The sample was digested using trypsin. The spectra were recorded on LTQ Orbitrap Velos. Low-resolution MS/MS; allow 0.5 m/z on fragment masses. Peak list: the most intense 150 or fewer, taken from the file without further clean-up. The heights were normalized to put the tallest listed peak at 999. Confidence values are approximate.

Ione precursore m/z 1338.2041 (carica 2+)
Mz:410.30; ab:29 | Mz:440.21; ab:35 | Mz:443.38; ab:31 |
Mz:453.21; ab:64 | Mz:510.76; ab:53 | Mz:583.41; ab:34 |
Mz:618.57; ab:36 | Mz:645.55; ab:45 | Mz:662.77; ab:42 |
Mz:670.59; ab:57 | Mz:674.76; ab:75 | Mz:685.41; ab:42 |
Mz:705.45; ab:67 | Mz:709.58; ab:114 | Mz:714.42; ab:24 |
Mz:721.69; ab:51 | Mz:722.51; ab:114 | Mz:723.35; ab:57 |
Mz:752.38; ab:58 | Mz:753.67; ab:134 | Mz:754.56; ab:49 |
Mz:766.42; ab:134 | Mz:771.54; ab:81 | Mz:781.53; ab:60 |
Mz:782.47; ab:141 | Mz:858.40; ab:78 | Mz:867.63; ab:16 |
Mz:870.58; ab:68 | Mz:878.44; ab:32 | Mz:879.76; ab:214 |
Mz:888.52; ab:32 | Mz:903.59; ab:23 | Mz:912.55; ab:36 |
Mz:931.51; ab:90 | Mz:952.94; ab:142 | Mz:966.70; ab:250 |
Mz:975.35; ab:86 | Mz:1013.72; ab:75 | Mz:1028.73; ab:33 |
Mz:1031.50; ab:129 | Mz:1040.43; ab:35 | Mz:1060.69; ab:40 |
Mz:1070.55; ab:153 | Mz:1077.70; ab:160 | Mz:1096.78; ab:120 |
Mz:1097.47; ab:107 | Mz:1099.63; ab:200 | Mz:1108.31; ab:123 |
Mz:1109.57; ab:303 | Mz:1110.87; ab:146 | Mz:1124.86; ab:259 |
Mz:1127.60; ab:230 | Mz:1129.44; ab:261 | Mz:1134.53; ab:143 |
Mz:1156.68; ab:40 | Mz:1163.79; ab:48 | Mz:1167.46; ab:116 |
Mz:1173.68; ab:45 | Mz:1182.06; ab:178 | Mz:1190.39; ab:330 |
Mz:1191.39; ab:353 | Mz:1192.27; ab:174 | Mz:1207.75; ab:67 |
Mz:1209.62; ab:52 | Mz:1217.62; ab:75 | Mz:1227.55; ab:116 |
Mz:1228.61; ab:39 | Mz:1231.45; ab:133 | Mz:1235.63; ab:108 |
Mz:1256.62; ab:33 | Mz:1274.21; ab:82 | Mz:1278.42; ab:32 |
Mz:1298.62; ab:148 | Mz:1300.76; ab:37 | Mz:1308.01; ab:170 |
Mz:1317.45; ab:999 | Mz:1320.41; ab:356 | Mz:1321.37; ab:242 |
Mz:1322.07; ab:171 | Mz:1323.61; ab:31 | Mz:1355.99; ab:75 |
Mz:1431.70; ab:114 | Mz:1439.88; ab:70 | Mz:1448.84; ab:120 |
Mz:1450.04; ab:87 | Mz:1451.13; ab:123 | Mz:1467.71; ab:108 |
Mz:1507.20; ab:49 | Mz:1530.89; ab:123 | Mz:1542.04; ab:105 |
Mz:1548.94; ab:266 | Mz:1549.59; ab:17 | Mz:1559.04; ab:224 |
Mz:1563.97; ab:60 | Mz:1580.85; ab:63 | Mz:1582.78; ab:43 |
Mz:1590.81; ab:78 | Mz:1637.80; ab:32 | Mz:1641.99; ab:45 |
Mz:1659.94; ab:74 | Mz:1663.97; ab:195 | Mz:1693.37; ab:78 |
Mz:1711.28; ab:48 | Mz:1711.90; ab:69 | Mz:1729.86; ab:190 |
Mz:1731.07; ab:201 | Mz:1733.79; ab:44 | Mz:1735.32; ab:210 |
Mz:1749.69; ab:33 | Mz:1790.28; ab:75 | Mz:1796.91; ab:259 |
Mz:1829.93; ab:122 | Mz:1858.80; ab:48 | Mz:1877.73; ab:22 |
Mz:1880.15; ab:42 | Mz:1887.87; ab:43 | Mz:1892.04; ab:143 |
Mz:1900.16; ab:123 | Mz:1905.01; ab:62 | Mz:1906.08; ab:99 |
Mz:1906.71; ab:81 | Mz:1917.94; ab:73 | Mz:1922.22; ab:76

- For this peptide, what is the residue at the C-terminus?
  That is lysine (K).

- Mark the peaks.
  y24^2 1190.39
b11-H2O 1109.57
y16 1548.94
b18 1796.91
y10 966.70
b11 1127.60
y9 879.76
a11 1099.63
y17 1663.97
y11-H2O 1077.70
b7-H2O 753.67
y16-H2O 1530.89
b15 1467.71
y26^2 1274.21
b7 771.54
a15 1439.88
y7-H2O 705.45
b16 1580.85
y20 1905.01
b16-NH3 1563.97
b6 670.59
b12-NH3 1209.62
b4 410.30

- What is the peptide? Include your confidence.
  KPALPYTPGSDVAGIIESVGDGVSAFK
Reliability: near certain, 99%